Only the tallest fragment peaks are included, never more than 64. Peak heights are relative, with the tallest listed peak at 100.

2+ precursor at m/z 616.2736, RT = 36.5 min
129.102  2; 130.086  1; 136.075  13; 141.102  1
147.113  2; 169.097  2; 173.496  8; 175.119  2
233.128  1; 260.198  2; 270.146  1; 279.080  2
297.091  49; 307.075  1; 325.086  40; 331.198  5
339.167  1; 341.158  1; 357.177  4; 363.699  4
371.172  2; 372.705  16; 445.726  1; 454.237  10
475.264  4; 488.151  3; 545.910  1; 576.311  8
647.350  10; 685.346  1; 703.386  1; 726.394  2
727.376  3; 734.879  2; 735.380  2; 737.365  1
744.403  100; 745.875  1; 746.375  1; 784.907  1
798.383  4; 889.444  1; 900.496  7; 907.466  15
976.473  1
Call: C(+58.01)YYPATSVNR
Chance of being right: 0.99
Modifications: carboxymethylation on C1
Mass error: -1.0 ppm
Explained intensity: 85%
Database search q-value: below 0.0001
Order not fixed by the main ion series: C1-Y2, S7-N9
Interpreted peaks:
175.119 → y1
475.264 → y4
576.311 → y5
647.350 → y6
744.403 → y7
372.705 → y7(2+)
907.466 → y8
454.237 → y8(2+)
325.086 → b2
488.151 → b3
726.394 → y7-18
727.376 → y7-17
363.699 → y7-18(2+)
445.726 → y8-17(2+)
307.075 → b2-18
297.091 → a2
141.102 → internal PA-28
169.097 → internal PA
270.146 → internal PAT
357.177 → internal PATS
136.075 → imm Y

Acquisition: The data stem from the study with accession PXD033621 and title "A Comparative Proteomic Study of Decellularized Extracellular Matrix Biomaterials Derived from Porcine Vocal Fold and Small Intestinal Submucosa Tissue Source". The sample is from Sus scrofa. Recorded for this sample: material: vocal fold; treatment: native (not decellularized). Protein digestion was performed with trypsin. For these measurements the instrument was Orbitrap Fusion.